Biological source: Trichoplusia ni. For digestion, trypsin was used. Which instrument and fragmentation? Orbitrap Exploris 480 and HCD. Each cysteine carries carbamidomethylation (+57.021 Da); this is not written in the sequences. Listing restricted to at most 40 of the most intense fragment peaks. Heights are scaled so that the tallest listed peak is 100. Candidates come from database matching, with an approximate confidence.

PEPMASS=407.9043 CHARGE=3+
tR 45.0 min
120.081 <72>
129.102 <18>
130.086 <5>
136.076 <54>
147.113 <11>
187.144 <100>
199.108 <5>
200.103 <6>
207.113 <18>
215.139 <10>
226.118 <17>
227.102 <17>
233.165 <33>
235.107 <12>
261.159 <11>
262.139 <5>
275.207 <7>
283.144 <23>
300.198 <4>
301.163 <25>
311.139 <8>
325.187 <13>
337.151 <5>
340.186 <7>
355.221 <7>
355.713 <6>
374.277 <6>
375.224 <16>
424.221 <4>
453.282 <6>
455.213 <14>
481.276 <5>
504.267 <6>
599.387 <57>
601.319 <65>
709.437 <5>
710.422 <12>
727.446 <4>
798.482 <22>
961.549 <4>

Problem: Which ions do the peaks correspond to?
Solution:
y1 +K	147.11
y2 +K	275.21
y3 +V	374.28
y5 +PQ	599.39
y5++	300.20
y6 +Q	727.45
y7 +A	798.48
y8 +Y	961.55
y8++	481.28
b2 +LF	261.16
b3 +Y	424.22
y1-H2O	129.10
y1-NH3	130.09
y6-NH3	710.42
y6-NH3++	355.71
a2	233.17
internal-AQ	200.10
internal-YA-CO	207.11
internal-QP	226.12
internal-YA	235.11
internal-FY-CO	283.14
internal-FY	311.14
internal-PQV	325.19
internal-PQVK	453.28
imm(F)	120.08
imm(Y)	136.08

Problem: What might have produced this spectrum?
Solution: LFYAQPQVKK (prob. 99%)

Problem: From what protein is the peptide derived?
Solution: Uncharacterized protein LOC113504913 (LOC113504913, A0A7E5WSE6), residues 290 to 299.

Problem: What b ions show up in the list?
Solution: b2 and b3.

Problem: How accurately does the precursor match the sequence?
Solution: The deviation from the calculated m/z of 407.9045 is -0.6 ppm.

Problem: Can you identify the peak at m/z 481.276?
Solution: The identity of the m/z 481.276 peak is y8++: the last 8 residues (YAQPQVKK), charge 2+.